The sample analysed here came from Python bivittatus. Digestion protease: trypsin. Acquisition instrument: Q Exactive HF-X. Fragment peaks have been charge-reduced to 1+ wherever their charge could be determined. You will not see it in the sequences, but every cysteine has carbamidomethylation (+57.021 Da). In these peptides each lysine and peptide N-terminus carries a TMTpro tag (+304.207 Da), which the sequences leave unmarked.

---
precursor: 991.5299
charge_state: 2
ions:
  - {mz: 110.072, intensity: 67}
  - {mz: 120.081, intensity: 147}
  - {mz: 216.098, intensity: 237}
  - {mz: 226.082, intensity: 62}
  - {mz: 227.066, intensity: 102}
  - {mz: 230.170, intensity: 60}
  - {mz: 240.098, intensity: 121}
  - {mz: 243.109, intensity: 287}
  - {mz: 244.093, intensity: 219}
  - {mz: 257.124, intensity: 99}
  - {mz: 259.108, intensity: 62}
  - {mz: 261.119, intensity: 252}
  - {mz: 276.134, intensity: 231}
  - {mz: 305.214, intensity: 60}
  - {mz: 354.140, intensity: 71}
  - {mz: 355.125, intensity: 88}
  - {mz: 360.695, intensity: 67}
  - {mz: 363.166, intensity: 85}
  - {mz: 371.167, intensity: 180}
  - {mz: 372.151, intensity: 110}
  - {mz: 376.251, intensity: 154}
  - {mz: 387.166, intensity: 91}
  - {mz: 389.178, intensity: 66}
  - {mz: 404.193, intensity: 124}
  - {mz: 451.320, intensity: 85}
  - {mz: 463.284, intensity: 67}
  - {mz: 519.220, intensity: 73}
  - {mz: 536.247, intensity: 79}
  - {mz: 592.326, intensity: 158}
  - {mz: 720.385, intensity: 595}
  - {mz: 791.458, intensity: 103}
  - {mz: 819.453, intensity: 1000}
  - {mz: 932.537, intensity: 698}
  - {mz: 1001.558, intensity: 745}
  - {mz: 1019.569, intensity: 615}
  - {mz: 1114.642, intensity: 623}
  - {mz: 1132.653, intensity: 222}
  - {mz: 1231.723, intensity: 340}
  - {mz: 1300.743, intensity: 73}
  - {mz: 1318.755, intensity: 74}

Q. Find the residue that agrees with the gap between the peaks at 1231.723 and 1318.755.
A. The gap comes to 87.032. The residue that fits is serine (S), residue mass 87.032.

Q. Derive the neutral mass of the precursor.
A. Computed: 1981.045 Da. Method: (m/z − 1.00728) × 2.

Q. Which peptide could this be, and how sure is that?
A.
1. ASEQVLSLVSQFQQN, 99%

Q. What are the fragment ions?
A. 120.081 = F immonium, 216.098 = int SQ, 243.109 = y2-18, 244.093 = y2-17, 257.124 = int QQ, 261.119 = y2, 276.134 = int QF, 305.214 = whole tag, 363.166 = int SQF, 371.167 = y3-18, 372.151 = y3-17, 376.251 = b1, 389.178 = y3, 404.193 = int QFQ, 463.284 = b2, 519.220 = y4-17, 536.247 = y4, 592.326 = b3, 720.385 = b4, 791.458 = a5, 819.453 = b5, 932.537 = b6, 1001.558 = b7-18, 1019.569 = b7, 1114.642 = b8-18, 1132.653 = b8, 1231.723 = b9, 1300.743 = b10-18, 1318.755 = b10